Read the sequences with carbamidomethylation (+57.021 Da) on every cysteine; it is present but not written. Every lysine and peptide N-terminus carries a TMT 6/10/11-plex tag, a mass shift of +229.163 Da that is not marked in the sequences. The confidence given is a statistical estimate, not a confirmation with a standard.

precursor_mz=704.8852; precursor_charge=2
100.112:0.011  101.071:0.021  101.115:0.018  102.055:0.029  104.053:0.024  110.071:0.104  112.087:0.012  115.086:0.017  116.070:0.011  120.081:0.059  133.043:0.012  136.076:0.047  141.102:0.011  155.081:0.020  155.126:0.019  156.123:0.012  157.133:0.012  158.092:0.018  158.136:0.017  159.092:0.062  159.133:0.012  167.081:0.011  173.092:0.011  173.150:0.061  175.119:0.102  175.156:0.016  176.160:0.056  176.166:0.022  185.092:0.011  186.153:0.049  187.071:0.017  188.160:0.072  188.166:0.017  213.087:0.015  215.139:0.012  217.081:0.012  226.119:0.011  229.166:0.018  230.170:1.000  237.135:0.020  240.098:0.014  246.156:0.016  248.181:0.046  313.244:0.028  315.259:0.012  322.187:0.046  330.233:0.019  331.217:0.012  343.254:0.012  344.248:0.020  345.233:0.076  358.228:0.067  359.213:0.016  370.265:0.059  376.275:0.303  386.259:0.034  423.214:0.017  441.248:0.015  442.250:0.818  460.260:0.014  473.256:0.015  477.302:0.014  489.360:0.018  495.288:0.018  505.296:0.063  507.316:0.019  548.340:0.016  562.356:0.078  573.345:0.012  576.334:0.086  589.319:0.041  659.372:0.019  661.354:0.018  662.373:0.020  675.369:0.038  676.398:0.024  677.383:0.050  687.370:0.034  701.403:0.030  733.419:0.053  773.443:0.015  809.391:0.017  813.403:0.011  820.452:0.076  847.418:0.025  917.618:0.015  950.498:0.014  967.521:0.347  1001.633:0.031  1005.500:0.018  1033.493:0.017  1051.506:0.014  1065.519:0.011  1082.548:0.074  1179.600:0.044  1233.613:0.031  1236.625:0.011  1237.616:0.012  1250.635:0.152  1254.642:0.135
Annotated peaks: y_1 (376.275), y_2 (562.356), y_3 (676.398), y_4 (733.419), y_5 (820.452), y_6 (967.521), y_7 (1082.548), b_2 (442.250), b_3 (589.319), b_6 (847.418), b_7 (1033.493), y_3-NH3 (659.372), y_6-NH3 (950.498), y_7-NH3 (1065.519), a_7 (1005.500), Imm-F (120.081), Imm-W (159.092), cleaved tag (230.170)
Proposed peptides: {"PN[+0.9840]FSGNWK": 0.99}
Modified residues: deamidation on N2
Chemical formula: C60[13C]8H99N13[15N]2O17
Monoisotopic mass: 1407.7552 Da
Mass error: +0.4 ppm
Matched intensity: 56%
Bond coverage: 7 of 7
From protein: Cellular retinoic acid-binding protein 2 (CRABP2, P29373)
Species: Homo sapiens
Neutral mass: 1407.756 Da

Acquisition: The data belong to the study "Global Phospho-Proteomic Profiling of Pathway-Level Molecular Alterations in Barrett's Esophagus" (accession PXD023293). Sample species: Homo sapiens. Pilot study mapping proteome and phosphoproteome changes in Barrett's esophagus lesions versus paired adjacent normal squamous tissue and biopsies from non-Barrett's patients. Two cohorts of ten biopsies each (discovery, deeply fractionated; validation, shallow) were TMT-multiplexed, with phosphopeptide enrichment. Experimental condition: material: esophageal biopsy; multiplexed: Barrett's esophagus, paired adjacent normal and non-Barrett's control biopsies. Proteins were subjected to digestion with trypsin. Acquired on Q Exactive HF-X. Peaks come from MaxQuant's processed lists, in which most multiply charged fragments are given as 1+.